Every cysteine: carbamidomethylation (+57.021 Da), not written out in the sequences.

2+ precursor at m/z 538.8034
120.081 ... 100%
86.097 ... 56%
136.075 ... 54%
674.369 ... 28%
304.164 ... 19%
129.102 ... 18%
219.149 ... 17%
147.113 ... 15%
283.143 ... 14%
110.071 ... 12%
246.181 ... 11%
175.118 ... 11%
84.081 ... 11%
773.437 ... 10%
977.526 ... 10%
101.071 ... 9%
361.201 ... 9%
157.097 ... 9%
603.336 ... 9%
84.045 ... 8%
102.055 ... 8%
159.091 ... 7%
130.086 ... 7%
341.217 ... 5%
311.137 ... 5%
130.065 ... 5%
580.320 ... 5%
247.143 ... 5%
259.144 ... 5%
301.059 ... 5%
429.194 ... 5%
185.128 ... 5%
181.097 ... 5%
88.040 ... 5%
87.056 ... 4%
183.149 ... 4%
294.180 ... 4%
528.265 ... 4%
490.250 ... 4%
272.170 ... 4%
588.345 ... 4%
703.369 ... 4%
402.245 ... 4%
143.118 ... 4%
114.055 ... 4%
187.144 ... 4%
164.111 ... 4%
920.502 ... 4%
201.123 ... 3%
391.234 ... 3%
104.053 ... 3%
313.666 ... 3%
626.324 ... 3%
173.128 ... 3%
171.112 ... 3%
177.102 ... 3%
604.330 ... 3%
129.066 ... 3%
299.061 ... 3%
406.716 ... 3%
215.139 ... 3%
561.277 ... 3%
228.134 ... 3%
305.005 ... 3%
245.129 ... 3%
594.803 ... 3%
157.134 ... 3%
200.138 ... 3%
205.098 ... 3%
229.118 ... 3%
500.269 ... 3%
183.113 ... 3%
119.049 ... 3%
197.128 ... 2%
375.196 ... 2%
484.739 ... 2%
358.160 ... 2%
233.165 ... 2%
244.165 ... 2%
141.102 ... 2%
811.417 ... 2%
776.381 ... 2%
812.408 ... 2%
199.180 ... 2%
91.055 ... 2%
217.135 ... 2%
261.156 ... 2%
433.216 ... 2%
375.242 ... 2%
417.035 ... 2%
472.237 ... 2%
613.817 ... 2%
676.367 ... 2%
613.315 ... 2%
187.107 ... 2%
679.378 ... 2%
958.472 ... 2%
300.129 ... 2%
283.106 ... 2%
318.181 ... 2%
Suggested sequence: VGFVALEDVK (confident)
Matched intensity: 55%; Measured neutral mass: 1075.592 Da
Ions assigned:
| m/z | ion |
|---|---|
| 120.081 | imm(F) |
| 86.097 | imm(L/I) |
| 674.369 | y6 |
| 304.164 | b3 |
| 129.102 | a2 |
| 219.149 | FV-CO internal |
| 147.113 | y1 |
| 246.181 | y2 |
| 84.081 | imm(K-NH3) |
| 773.437 | y7 |
| 977.526 | y9 |
| 157.097 | b2 |
| 603.336 | y5 |
| 84.045 | imm(E-H2O) |
| 102.055 | imm(E) |
| 130.086 | y1-NH3 |
| 247.143 | FV internal |
| 429.194 | ALED internal |
| 185.128 | AL internal |
| 88.040 | imm(D) |
| 490.250 | y4 |
| 143.118 | VA-CO internal |
| 920.502 | y8 |
| 171.112 | VA internal |
| 177.102 | GF-CO internal |
| 157.134 | AL-CO internal |
| 205.098 | GF internal |
| 358.160 | LED internal |
| 472.237 | y4-H2O |
| 318.181 | FVA internal |

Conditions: The protein sample was treated with trypsin for digestion. These are HCD spectra acquired on Q Exactive HF-X.